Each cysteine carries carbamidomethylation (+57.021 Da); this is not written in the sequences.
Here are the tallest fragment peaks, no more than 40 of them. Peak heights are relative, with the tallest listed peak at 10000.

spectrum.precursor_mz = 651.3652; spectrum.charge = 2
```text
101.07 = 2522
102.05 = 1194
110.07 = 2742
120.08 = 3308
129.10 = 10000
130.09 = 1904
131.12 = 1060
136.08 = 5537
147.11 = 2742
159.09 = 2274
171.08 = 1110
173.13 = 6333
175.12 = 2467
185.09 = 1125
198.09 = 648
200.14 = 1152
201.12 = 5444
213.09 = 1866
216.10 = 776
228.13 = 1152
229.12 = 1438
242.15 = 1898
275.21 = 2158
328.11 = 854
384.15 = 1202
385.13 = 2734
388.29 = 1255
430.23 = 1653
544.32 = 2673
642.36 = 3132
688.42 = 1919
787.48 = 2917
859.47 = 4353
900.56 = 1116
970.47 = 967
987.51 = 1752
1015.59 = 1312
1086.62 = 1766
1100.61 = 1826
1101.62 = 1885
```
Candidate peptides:
1) QSADIVNWLKK 99%
Modified residues: none
Mass error: +1.5 ppm
Source protein: Protein disulfide-isomerase (MEDL_49254, A0A8S3TYR7)
Organism: Mytilus edulis
Precursor neutral mass: 1300.716 Da
Peak identities:
```text
101.07 = 2522 (a1)
102.05 = 1194 (?)
110.07 = 2742 (?)
120.08 = 3308 (?)
129.10 = 10000 (y1-18)
130.09 = 1904 (y1-17)
131.12 = 1060 (?)
136.08 = 5537 (?)
147.11 = 2742 (y1)
159.09 = 2274 (W immonium)
171.08 = 1110 (?)
173.13 = 6333 (?)
175.12 = 2467 (?)
185.09 = 1125 (?)
198.09 = 648 (b2-18)
200.14 = 1152 (?)
201.12 = 5444 (?)
213.09 = 1866 (?)
216.10 = 776 (b2)
228.13 = 1152 (?)
229.12 = 1438 (?)
242.15 = 1898 (?)
275.21 = 2158 (y2)
328.11 = 854 (?)
384.15 = 1202 (b4-18)
385.13 = 2734 (b4-17)
388.29 = 1255 (y3)
430.23 = 1653 (?)
544.32 = 2673 (?)
642.36 = 3132 (p-18^2)
688.42 = 1919 (y5)
787.48 = 2917 (y6)
859.47 = 4353 (?)
900.56 = 1116 (y7)
970.47 = 967 (?)
987.51 = 1752 (?)
1015.59 = 1312 (y8)
1086.62 = 1766 (y9)
1100.61 = 1826 (?)
1101.62 = 1885 (?)
```

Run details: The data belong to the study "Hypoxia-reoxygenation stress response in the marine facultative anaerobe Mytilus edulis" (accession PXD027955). This sample is of Mytilus edulis origin. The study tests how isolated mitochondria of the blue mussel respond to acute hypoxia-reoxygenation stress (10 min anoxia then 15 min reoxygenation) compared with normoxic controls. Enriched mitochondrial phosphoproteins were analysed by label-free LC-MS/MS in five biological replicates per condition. Recorded for this sample: material: digestive gland mitochondria; extract: phosphoprotein enrichment; treatment: normoxic control. For digestion, trypsin was used. The experiment used Q Exactive as its mass spectrometer.